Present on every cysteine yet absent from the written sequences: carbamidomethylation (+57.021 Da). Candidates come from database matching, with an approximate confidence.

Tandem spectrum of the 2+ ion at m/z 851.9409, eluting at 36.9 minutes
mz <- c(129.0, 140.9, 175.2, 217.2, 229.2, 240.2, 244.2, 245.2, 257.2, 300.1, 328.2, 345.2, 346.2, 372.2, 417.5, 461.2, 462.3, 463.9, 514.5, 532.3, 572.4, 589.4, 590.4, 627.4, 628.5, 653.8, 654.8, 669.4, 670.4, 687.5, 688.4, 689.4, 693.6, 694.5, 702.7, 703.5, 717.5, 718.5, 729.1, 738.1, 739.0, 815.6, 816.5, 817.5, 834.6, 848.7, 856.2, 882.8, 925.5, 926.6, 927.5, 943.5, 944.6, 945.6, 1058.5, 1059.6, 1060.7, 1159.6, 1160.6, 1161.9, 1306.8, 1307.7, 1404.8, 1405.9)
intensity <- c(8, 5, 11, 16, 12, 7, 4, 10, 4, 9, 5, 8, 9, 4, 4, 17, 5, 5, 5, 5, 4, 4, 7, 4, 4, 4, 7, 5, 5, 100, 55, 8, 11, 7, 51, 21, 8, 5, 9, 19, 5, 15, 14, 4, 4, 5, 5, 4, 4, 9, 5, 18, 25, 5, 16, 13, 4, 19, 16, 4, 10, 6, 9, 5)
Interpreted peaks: 175.2 y1, 229.2 b2, 300.1 b3, 328.2 y3-NH3, 345.2 y3, 572.4 y6-H2O, 590.4 y6, 627.4 b6-H2O, 669.4 y7-H2O, 670.4 y7-NH3, 687.5 y7, 688.4 y7 13C, 693.6 y13-H2O++, 702.7 y13++, 729.1 y14-H2O++, 738.1 y14++, 815.6 y8, 925.5 y9-H2O, 926.6 y9-NH3, 927.5 y9-NH3 13C, 943.5 y9, 1058.5 y10, 1059.6 y10 13C, 1159.6 y11, 1160.6 y11 13C, 1306.8 y12, 1307.7 y12 13C
Top candidate: LDAPFTDQKPGTSGLR, very strong
Mods: none; Calculated mass: 1701.8686 Da; Share of listed intensity explained: 62%; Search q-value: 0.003; Order taken from the database: L1-D2, G11-S13, G14-L15

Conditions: Cleaved with trypsin. Recorded with HCD fragmentation (instrument: Orbitrap Fusion). MS2 resolution: low (0.5 m/z tolerance).